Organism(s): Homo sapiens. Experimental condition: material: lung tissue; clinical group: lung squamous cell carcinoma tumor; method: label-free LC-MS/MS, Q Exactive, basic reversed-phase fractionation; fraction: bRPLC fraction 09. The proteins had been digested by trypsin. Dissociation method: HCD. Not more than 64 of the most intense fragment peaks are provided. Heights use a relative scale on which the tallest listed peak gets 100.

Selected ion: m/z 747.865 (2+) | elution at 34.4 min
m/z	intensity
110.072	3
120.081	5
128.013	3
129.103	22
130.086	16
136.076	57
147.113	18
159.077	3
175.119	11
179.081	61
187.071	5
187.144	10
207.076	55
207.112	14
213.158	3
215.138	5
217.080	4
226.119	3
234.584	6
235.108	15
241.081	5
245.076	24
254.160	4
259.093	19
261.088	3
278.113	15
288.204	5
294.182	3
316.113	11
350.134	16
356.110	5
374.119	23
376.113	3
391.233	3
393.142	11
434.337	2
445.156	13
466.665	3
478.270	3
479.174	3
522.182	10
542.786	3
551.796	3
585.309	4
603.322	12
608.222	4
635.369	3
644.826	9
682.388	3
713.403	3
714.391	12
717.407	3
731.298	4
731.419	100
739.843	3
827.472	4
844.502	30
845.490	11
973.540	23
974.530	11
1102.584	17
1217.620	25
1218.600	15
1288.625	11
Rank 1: (carb)-YADEEIPRSPFK, 0.99
PTMs: carbamylation on the N-terminus
Elemental formula: C67H99N17O22
Monoisotopic mass: 1493.7151 Da
Share of listed intensity explained: 77%
Bonds covered: 10 of 11
Taxon: Homo sapiens
Annotation: [(120.081, "immonium F"), (129.103, "y1-H2O"), (130.086, "y1-NH3"), (136.076, "immonium Y"), (147.113, "y1"), (159.077, "int. AD-CO"), (179.081, "a1"), (187.071, "int. AD"), (207.076, "b1"), (217.080, "int. DE-CO"), (241.081, "int. EE-H2O"), (245.076, "int. DE"), (254.160, "int. PR"), (259.093, "int. EE"), (278.113, "b2"), (294.182, "y2"), (316.113, "int. ADE"), (356.110, "int. DEE-H2O"), (374.119, "int. DEE"), (391.233, "y3"), (393.142, "b3"), (445.156, "int. ADEE"), (478.270, "y4"), (522.182, "b4"), (542.786, "y9-H2O^2"), (551.796, "y9^2"), (644.826, "y11^2"), (713.403, "y6-H2O"), (714.391, "y6-NH3"), (731.419, "y6"), (827.472, "y7-NH3"), (844.502, "y7"), (973.540, "y8"), (1102.584, "y9"), (1217.620, "y10")]